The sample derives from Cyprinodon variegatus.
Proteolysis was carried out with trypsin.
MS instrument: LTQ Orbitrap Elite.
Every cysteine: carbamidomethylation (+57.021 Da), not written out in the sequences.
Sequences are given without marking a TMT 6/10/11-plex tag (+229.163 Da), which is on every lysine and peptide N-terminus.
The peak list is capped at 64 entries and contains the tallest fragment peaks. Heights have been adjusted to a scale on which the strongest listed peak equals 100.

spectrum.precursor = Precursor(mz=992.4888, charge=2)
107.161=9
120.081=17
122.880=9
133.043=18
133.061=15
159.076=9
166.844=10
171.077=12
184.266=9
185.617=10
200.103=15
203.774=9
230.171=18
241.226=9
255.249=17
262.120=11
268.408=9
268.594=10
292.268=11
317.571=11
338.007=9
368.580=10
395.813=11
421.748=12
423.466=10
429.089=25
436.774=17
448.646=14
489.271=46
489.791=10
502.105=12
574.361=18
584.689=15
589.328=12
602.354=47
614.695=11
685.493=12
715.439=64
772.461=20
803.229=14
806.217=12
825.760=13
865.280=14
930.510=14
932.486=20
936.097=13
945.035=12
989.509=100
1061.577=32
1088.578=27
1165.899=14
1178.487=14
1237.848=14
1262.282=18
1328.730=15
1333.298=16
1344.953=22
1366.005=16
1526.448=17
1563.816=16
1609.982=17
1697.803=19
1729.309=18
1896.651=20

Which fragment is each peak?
{"133.061": "y1 +N", "489.271": "b2 +VC", "602.354": "b3 +L", "715.439": "b4 +L", "772.461": "b5 +G", "932.486": "b6 +C", "989.509": "b7 +G", "1088.578": "b8 +V", "574.361": "a3", "200.103": "internal-GAA", "262.120": "internal-GFG", "120.081": "imm F", "133.043": "imm C(cam)", "230.171": "tag ion"}

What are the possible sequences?
VCLLGCGVCTGFGAAVN
Reliability: 0.99

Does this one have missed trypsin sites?
It has none.

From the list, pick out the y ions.
y1.